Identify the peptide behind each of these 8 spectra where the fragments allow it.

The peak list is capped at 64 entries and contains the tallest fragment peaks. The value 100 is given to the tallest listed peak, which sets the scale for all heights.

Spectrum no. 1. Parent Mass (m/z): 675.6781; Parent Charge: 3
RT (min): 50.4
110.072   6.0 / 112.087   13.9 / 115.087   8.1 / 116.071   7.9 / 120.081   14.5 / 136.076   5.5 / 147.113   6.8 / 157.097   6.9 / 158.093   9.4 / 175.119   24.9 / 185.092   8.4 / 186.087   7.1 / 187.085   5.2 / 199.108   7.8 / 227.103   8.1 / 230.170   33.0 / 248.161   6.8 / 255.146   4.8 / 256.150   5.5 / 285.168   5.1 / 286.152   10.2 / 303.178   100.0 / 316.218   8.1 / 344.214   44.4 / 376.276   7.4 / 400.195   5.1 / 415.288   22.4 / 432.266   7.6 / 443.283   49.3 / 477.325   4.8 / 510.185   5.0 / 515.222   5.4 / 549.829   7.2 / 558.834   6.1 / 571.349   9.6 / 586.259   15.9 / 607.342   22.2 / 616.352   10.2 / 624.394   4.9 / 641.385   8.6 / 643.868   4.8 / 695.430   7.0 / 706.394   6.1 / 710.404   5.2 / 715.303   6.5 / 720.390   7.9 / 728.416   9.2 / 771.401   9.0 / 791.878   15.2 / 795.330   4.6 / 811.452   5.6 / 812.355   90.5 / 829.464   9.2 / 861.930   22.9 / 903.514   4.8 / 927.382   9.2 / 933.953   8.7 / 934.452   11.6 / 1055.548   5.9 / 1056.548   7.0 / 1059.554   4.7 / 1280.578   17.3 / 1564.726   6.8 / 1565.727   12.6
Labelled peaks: y2 (303.178), y7 (812.355), b2 (443.283), b1 (344.214), cleaved tag (230.170), y1 (175.119), b14(2+) (861.930), a2 (415.288), b9(2+) (607.342), y11-NH3 (1280.578), y5 (586.259), y14(2+) (791.878), Imm-R-NH3 (112.087), y14-NH3 (1565.727), y2-NH3 (286.152), y1-NH3 (158.093), b6 (829.464), b5 (728.416), y8 (927.382), b4 (641.385), int(PE) (227.103), a1 (316.218), b11(2+) (720.390), int(PT) (199.108), b8(2+) (549.829), y14-H2O (1564.726), y6 (715.303), b6-H2O (811.452), y4 (515.222), b5-H2O (710.404), y3 (400.195), y2-H2O (285.168), int(PEADD(-h2o)) (510.185), y7-NH3 (795.330)
Hits:
1. (tmt)-NVPTSTLRDPEADD(-h2o)QR | medium, 80%
2. (tmt)-NVPTSTLRDPEAD(-h2o)DQR | very low, 10%
The peaks do not settle the modification site.
Protein match: Cytochrome b-c1 complex subunit Rieske, mitochondrial (RFeSP, Q9VQ29)
Residues: 145-160

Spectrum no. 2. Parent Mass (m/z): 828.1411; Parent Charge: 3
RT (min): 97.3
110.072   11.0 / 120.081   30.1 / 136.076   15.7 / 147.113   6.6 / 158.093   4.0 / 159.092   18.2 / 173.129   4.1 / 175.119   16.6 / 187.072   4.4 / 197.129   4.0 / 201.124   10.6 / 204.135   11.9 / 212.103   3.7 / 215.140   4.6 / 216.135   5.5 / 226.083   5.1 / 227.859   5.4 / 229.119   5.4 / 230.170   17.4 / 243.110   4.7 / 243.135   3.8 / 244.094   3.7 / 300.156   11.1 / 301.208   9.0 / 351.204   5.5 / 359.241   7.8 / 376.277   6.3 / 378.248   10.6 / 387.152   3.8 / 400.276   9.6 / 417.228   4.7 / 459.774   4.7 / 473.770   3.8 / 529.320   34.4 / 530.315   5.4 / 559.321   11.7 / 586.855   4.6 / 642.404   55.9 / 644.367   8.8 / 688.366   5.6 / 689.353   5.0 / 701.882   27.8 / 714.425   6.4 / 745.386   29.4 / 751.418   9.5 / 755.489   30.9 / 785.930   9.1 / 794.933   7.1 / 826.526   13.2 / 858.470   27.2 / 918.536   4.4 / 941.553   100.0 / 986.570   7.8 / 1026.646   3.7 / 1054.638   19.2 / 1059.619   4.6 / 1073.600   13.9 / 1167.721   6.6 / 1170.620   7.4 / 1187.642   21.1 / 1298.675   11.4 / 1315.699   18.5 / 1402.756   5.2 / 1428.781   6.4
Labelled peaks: y7 (745.386), y8 (858.470), cleaved tag (230.170), y1 (175.119), y5 (559.321), b3 (300.156), y3 (359.241), y6 (688.366), y1-NH3 (158.093)
Hits:
1. AVEILADIIQNSK(tmt)LGEAEIAR | fairly high, 90%
Elemental formula: C106[13C]4H189N28[15N]O35
Calculated mass: 2481.4005 Da
Error: +0.4 ppm
Protein match: Mitochondrial-processing peptidase subunit beta (UQCR-C1, Q9VFF0)
Residues: 136-156

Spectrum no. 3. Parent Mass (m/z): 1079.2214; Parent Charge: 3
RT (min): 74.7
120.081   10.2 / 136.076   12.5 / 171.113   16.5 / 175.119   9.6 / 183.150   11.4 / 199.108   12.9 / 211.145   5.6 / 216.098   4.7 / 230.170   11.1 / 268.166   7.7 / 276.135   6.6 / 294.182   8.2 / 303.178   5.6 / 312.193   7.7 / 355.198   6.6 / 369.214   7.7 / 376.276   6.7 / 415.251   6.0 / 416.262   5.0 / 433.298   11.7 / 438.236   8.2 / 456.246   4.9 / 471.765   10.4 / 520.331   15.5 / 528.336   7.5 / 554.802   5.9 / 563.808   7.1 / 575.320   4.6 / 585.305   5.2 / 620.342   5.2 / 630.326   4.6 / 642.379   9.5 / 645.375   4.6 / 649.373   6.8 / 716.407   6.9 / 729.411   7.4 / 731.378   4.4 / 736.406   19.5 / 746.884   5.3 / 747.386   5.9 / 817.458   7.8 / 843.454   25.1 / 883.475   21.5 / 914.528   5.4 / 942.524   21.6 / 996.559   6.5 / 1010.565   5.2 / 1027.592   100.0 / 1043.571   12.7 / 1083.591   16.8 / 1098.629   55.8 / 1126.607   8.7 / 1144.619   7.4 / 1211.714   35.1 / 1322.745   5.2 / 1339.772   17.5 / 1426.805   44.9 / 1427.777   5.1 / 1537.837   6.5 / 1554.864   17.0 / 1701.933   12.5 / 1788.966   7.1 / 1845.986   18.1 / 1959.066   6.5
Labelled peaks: b6 (843.454), b7 (942.524), y6 (883.475), y5 (736.406), y8 (1083.591), y3 (520.331), b8 (1043.571), Imm-Y (136.076), y2 (433.298), cleaved tag (230.170), Imm-F (120.081), b4 (642.379), b9-H2O (1126.607), b3 (528.336), b5 (729.411), b9 (1144.619), y4 (649.373), y1 (376.276), y7 (996.559), b2 (415.251), a7 (914.528)
Hits:
1. (tmt)-ANINSNVTTYNASIDGTSVSLFSESGK(tmt) with an M+1 precursor | high, 98%
Elemental formula: C133[13C]8H226N34[15N]2O50
Calculated mass: 3233.6458 Da
Protein match: GM14617p (Mccc1, Q9V9T5)
Residues: 575-601

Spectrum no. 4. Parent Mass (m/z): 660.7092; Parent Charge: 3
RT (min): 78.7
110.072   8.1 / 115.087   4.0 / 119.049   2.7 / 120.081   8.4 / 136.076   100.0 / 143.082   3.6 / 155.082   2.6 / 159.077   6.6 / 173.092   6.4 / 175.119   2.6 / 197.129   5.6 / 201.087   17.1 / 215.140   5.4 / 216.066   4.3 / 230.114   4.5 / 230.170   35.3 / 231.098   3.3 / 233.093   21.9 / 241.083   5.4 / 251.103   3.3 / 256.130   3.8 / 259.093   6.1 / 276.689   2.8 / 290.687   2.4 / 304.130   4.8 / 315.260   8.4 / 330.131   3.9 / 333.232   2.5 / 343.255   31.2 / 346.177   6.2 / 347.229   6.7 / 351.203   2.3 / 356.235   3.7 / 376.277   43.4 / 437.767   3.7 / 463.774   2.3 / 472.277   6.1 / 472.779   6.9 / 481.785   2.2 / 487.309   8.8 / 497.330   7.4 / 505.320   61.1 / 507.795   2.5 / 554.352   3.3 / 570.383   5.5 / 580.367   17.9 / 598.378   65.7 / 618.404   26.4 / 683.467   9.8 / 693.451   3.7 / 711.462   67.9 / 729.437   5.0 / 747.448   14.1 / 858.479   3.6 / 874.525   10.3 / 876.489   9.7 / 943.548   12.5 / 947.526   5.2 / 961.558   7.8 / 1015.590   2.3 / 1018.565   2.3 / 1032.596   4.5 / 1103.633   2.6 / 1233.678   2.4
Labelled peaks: Imm-Y (136.076), b5 (711.462), b4 (598.378), y2 (505.320), y1 (376.277), cleaved tag (230.170), b1 (343.255), y3 (618.404), int(YS-H2O) (233.093), b4-H2O (580.367), int(AE) (201.087), y4 (747.448), b7-H2O (943.548), b6 (874.525), a5 (683.467), y5 (876.489), y2-H2O (487.309), a1 (315.260), b7 (961.558), b3 (497.330), int(GT) (159.077), int(AE-CO) (173.092), int(EE) (259.093), int(TI-H2O) (197.129), a4 (570.383), int(TI) (215.140), int(EE-H2O) (241.083), y6 (947.526), y4-H2O (729.437), int(SAA) (230.114), b8 (1032.596), int(AA-CO) (115.087), int(AEE) (330.131), int(PGT) (256.130), b5-H2O (693.451), y5-H2O (858.479), int(AA) (143.082), int(YS) (251.103), int(EE-CO) (231.098), b9 (1103.633), int(PG) (155.082), y7 (1018.565)
Hits:
1. (tmt)-LPGTIYSAAEEIEK(tmt) with an M+1 precursor | high, 99%
Elemental formula: C84[13C]8H149N17[15N]2O28
Calculated mass: 1978.1029 Da
Protein match: Hydroxysteroid dehydrogenase-like protein 2 (Hsdl2, Q9VB10)
Residues: 49-62

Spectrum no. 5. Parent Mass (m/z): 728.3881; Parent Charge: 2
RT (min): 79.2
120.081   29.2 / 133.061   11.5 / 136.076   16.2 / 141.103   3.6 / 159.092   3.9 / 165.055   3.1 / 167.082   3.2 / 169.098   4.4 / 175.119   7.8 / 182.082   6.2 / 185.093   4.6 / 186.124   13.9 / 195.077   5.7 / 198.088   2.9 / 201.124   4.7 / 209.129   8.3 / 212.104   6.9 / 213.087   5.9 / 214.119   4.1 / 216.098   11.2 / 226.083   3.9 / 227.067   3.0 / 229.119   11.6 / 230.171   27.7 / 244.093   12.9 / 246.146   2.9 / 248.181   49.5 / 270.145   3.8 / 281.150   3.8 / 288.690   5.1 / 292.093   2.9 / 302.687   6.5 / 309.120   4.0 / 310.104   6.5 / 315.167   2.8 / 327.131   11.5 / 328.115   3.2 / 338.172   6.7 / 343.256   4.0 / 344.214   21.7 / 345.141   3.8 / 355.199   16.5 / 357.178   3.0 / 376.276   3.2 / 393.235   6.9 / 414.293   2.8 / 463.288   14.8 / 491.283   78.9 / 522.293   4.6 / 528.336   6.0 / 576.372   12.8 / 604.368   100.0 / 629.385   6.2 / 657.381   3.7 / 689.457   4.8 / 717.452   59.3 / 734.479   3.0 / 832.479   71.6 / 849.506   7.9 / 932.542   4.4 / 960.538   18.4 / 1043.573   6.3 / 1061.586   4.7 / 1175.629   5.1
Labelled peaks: b3 (604.368), b2 (491.283), b5 (832.479), b4 (717.452), Imm-F (120.081), cleaved tag (230.171), b1 (344.214), b6 (960.538), Imm-Y (136.076), a2 (463.288), int(NV-CO) (186.124), int(DQ) (244.093), a3 (576.372), int(LD) (229.119), int(DQT-H2O) (327.131), int(TN) (216.098), b7-H2O (1043.573), y1 (182.082), b8 (1175.629), a4 (689.457), int(LD-CO) (201.124), b7 (1061.586), a6 (932.542), int(NV) (214.119), y2 (281.150), int(DQT) (345.141), int(LDQ) (357.178), int(TN-H2O) (198.088), int(TNV) (315.167)
Hits:
1. (tmt)-NFILDQTNVY | high, 99%
Elemental formula: C64[13C]4H103N14[15N]O20
Calculated mass: 1454.7608 Da
Error: +0.6 ppm

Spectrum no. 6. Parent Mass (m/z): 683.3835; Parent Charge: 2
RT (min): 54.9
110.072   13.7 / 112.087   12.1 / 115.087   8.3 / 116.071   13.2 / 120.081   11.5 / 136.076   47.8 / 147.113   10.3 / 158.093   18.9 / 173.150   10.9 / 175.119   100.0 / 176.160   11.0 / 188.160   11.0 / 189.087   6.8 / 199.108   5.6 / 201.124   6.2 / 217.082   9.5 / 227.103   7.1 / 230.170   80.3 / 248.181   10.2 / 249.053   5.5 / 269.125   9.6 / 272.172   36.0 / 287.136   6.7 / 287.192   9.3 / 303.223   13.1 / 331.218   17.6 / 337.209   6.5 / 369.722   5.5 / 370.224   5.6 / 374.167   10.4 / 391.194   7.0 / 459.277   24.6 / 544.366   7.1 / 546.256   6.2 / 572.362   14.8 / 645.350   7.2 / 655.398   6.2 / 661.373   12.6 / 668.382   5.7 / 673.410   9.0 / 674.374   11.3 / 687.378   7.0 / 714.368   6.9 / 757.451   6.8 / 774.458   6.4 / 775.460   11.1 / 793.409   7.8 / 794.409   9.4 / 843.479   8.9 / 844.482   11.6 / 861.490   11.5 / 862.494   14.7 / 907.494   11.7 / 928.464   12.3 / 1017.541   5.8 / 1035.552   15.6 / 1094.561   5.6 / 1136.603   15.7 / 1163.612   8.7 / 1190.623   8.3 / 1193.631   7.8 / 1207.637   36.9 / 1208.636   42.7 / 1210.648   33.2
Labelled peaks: y1 (175.119), cleaved tag (230.170), b2 (459.277), y1-NH3 (158.093), b1 (331.218), b3 (572.362), b6 iso1 (862.494), a1 (303.223), Imm-R-NH3 (112.087), b6-H2O iso1 (844.482), b6 (861.490), parent-NH3(2+) (674.374), b5 iso1 (775.460), y3-NH3 (374.167), y7 iso1 (794.409), b4 (673.410), b6-H2O (843.479), y7 (793.409), a3 (544.366), y3 (391.194), y2-NH3 (287.136), b5 (774.458), b4-H2O (655.398)
Hits:
1. (tmt)-TQLTTSLSER with an M+1 precursor | high, 99%
Elemental formula: C54[13C]4H102N15[15N]O21
Calculated mass: 1363.7510 Da
Protein match: Dynactin subunit 1 (DCTN1-p150, P13496)
Residues: 123-132

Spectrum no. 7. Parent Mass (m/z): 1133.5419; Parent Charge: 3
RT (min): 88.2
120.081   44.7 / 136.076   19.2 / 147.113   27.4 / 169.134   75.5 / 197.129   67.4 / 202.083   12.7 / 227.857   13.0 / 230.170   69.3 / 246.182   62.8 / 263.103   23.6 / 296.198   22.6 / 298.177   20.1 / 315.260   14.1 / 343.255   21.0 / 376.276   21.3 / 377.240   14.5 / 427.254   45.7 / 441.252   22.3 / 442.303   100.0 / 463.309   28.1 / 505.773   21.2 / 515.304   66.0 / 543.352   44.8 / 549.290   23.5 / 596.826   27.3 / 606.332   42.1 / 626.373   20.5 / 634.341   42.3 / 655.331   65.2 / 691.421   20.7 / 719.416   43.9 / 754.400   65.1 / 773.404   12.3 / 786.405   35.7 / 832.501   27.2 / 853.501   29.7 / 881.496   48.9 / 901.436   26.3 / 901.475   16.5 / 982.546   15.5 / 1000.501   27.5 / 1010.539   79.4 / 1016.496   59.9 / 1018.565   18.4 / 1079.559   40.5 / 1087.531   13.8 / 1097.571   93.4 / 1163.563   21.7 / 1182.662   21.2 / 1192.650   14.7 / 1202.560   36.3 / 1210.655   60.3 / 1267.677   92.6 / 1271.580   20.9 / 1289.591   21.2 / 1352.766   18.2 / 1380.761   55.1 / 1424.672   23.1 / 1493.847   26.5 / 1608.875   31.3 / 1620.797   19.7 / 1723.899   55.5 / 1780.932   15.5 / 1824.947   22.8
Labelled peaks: cleaved tag (230.170), b3 (655.331), b4 (754.400), b6 (1016.496), Imm-F (120.081), b8 (1202.560), y4 (786.405), y2 (463.309), y6 (1000.501), y5 (901.436), y10 (1424.672), y7 (1163.563), y1 (376.276), b9 (1289.591), b9-H2O (1271.580), y3 (626.373), int(TPV) (298.177), y12 (1620.797), Imm-Y (136.076), b5 (901.475), b1 (377.240), b7 (1087.531)
Hits:
1. (tmt)-FYDVFDADSVNSSTPVGGFYVDC(cam)YSK(tmt) with an M+1 precursor | high, 98%
Elemental formula: C149[13C]8H223N31[15N]2O49S
Calculated mass: 3396.5902 Da
Protein match: LD37516p (Dmel\CG11771, Q9VC06)
Residues: 433-458

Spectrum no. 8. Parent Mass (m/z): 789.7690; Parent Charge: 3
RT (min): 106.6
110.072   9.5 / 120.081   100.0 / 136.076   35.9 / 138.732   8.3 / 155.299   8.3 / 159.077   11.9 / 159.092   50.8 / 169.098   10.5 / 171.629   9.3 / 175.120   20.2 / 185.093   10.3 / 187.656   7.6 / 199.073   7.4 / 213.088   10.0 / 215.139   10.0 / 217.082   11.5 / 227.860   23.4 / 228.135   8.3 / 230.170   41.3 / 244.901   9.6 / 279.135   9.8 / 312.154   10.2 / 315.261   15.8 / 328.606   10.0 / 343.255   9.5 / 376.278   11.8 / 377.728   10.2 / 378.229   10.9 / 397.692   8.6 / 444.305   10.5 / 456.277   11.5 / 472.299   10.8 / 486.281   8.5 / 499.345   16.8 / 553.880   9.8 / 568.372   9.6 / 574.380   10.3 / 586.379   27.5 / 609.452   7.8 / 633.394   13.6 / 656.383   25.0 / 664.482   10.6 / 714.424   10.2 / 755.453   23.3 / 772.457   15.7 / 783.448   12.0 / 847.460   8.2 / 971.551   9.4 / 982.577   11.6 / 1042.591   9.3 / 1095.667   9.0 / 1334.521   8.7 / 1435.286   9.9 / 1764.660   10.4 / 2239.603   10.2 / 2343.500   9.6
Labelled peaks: Imm-F (120.081), cleaved tag (230.170), Imm-Y (136.076), b4 (656.383), b5 (755.453), y1 (175.120), a1 (315.261), b8 (982.577), b2 (444.305), int(PDV) (312.154), b1 (343.255), b9 (1095.667), int(VGA) (228.135), y15-NH3(2+) (847.460)
Hits:
1. (tmt)-ITPDVVGAIVQ(deam)EATTYFRR with an M+1 precursor | medium, 80%
2. anything else | very low, 20%

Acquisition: Biological source: Drosophila melanogaster. Conditions of this sample: extract: iPOND streptavidin pull-down of EdU-labelled nascent chromatin; multiplexed conditions: EdU pulse and thymidine chase replicates. The proteins had been digested by trypsin. Fragmentation = HCD.